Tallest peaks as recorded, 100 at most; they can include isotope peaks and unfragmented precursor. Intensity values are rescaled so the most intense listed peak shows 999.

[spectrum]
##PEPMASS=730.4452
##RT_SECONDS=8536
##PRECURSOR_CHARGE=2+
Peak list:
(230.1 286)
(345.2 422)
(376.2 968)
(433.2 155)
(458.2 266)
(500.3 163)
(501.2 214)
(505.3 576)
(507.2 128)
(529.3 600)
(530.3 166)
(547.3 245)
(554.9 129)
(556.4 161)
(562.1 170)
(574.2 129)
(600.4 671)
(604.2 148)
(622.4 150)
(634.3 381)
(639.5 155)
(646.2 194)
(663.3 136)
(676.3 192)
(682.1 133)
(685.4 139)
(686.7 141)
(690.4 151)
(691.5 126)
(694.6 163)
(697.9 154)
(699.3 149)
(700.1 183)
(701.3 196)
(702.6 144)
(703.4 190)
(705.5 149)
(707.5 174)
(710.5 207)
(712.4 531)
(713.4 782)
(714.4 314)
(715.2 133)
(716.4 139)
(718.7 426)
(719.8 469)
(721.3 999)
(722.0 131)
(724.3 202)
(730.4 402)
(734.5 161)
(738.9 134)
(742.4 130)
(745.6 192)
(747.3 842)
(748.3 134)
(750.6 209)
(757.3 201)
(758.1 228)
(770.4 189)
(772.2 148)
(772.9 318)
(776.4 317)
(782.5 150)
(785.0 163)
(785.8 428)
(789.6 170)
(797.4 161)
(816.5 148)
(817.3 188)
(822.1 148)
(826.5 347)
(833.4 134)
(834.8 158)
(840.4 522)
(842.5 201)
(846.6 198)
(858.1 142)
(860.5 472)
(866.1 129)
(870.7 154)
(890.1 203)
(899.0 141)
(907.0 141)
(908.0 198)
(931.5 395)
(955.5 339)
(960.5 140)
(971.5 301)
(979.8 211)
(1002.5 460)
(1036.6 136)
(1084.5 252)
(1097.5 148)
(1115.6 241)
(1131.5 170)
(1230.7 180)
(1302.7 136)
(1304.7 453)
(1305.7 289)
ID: (tmt)-DLAAILEEK(tmt)
Confidence: confident, 99%
Next best: none found
Modifications: a TMT 6/10/11-plex tag on the N-terminus and a TMT 6/10/11-plex tag on K9
Monoisotopic mass: 1458.8699 Da
Precursor error: +4.0 ppm
Intensity explained: 39%
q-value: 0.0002
Protein match: Pleckstrin homology domain-containing family G member 1 (PLEKHG1, Q9ULL1)
Observed mass: 1458.876 Da
Order not fixed by the main ion series: none
Fragment annotation: y1 376.2, y2 505.3, y3 634.3, y4 747.3, y5 860.5, y6 931.5, y7 1002.5, y8 1115.6, b1 345.2, b2 458.2, b3 529.3, b4 600.4, b5 713.4, b6 826.5, b7 955.5, b8 1084.5, y5-H2O 842.5, a3 501.2, parent-H2O²⁺ 721.3, b3 isotope 530.3, b5 isotope 714.4, y4 isotope 748.3

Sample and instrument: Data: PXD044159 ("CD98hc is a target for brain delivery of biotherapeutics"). organism=Homo sapiens. enzyme=trypsin. Fragmentation: CID; instrument: Orbitrap Fusion. Low-resolution MS/MS; allow 0.5 m/z on fragment masses.